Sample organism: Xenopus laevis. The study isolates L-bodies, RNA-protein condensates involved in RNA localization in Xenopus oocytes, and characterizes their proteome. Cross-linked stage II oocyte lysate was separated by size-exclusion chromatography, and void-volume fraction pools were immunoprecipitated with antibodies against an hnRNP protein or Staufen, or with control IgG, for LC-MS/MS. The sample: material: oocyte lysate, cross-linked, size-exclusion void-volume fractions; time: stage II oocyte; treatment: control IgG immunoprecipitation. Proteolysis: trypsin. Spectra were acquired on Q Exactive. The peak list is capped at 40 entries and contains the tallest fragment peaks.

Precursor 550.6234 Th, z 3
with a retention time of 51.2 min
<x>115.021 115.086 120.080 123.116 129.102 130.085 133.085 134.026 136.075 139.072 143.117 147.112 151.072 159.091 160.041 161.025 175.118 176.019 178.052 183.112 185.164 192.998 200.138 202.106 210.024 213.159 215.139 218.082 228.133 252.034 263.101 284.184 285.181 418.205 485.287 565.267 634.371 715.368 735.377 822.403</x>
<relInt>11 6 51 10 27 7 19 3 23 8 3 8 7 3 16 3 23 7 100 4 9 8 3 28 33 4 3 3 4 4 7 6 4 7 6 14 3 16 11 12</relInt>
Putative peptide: TRLETNLSGLFNER
How sure: fairly confident, 90%
Backbone bonds with an ion: 6 of 13 | Measured neutral mass: 1648.848 Da | Order not fixed by the main ion series: T1-N6, G9-L10, N12-E13
Peak assignments: 120.080 is imm(F), 175.118 is y1, 418.205 is y3, 565.267 is y4, 715.368 is b6, 735.377 is y6, 822.403 is y7